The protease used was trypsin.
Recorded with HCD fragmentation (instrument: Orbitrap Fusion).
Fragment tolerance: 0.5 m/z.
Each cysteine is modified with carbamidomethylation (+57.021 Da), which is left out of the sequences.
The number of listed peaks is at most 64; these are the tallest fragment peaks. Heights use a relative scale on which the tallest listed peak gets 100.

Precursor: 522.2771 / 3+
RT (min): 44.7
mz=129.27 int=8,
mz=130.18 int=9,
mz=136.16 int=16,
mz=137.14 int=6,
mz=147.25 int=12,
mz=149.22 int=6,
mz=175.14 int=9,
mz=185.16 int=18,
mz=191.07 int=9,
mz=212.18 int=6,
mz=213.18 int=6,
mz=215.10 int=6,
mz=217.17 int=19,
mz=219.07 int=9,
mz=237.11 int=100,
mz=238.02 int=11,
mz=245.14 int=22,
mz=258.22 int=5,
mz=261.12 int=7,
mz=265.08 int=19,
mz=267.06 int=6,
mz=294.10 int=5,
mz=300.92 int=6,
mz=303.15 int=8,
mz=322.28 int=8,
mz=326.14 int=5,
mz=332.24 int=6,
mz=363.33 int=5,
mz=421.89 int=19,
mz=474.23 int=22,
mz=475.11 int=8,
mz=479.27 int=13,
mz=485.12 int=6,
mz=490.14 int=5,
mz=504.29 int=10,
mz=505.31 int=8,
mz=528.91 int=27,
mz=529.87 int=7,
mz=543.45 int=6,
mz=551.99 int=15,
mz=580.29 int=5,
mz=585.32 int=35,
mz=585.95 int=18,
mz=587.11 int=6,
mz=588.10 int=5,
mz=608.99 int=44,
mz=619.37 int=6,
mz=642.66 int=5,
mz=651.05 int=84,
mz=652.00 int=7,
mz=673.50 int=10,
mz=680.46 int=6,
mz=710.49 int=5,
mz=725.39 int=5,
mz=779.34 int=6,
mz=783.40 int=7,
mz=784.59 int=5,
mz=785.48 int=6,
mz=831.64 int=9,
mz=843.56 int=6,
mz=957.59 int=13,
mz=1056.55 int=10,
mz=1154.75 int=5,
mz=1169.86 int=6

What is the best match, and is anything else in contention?
TYMLVDNSRGPALK
Reliability: very strong

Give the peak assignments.
y1-NH3 (130.18); imm Y (136.16); y1 (147.25); a2 (237.11); b2 (265.08); y8(2+) (421.89); y9(2+) (479.27); y10(2+) (528.91); y11(2+) (585.32); b11-H2O(2+) (608.99); y12(2+) (651.05); y9 (957.59); y10 (1056.55); y11 (1169.86)

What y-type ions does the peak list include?
y1, y8, y9, y10, y11 and y12.